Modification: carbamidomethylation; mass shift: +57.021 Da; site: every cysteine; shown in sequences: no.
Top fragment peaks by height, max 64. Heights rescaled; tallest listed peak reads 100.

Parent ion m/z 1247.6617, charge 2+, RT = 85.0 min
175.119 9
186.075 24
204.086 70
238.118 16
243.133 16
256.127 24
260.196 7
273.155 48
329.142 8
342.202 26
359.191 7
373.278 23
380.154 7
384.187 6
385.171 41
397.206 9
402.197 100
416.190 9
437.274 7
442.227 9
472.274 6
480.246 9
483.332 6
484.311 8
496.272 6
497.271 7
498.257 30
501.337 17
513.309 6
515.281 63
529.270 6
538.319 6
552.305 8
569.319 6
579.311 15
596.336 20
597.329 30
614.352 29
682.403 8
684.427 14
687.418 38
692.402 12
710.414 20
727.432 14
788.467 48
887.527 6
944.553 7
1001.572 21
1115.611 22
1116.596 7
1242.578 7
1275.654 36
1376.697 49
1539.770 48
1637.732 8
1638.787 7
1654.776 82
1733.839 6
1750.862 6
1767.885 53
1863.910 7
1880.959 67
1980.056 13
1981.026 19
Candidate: TK(carb)ELVLLDYTCNGGVTWQLLK
Chance of being right: 90%
Other candidates: n/a
PTMs: carbamylation on K2 | Formula: C112H180N28O34S | Error: +6.1 ppm | Explained intensity: 77% | Cleavages seen: 18 of 20 | Source protein: Reelin (DPMN_004902, A0A9D4RW06) | Location: 905-925
Marked peaks: 243.13 [int EL] | 256.13 [b(2)-NH3] | 260.20 [y(2)] | 273.16 [b(2)] | 342.20 [int ELV] | 373.28 [y(3)] | 384.19 [b(3)-H2O] | 385.17 [b(3)-NH3] | 402.20 [b(3)] | 416.19 [int TWQ] | 484.31 [y(4)-NH3] | 497.27 [b(4)-H2O] | 498.26 [b(4)-NH3] | 501.34 [y(4)] | 515.28 [b(4)] | 596.34 [b(5)-H2O] | 597.33 [b(5)-NH3] | 614.35 [b(5)] | 687.42 [y(5)] | 710.41 [b(6)-NH3] | 727.43 [b(6)] | 788.47 [y(6)] | 887.53 [y(7)] | 944.55 [y(8)] | 1001.57 [y(9)] | 1115.61 [y(10)] | 1275.65 [y(11)] | 1376.70 [y(12)] | 1539.77 [y(13)] | 1637.73 [y(14)-NH3] | 1654.78 [y(14)] | 1750.86 [y(15)-NH3] | 1767.89 [y(15)] | 1863.91 [y(16)-NH3] | 1880.96 [y(16)] | 1980.06 [y(17)]

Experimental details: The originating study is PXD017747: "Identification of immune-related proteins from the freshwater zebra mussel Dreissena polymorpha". The sample derives from Dreissena polymorpha. Proteolysis: trypsin. Spectra were acquired on Q Exactive HF.